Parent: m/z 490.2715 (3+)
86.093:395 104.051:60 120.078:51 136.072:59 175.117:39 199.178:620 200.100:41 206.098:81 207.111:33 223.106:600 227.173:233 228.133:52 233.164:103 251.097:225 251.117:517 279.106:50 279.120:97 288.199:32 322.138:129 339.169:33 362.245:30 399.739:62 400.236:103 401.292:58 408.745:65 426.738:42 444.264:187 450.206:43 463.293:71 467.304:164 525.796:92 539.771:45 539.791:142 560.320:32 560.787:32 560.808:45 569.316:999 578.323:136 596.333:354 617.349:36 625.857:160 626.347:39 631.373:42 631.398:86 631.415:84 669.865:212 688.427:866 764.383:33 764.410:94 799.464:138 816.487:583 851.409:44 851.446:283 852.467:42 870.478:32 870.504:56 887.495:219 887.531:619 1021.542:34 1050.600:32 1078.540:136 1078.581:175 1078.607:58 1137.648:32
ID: MTVSYTLKVAEAR [80%]; none of these [20%]
Measured neutral mass: 1467.793 Da
Annotation:
175.117,y1
887.531,y8
444.264,y8(2+)
1050.600,y9
525.796,y9(2+)
1137.648,y10
569.316,y10(2+)
870.504,y8-17
560.320,y10-18(2+)
560.808,y10-17(2+)
104.051,imm(M)

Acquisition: The analysed material came from Homo sapiens. Experimental condition: strain: 414C2 induced pluripotent stem cell line; material: cells. Digestion was done with trypsin. Instrument = TripleTOF 5600.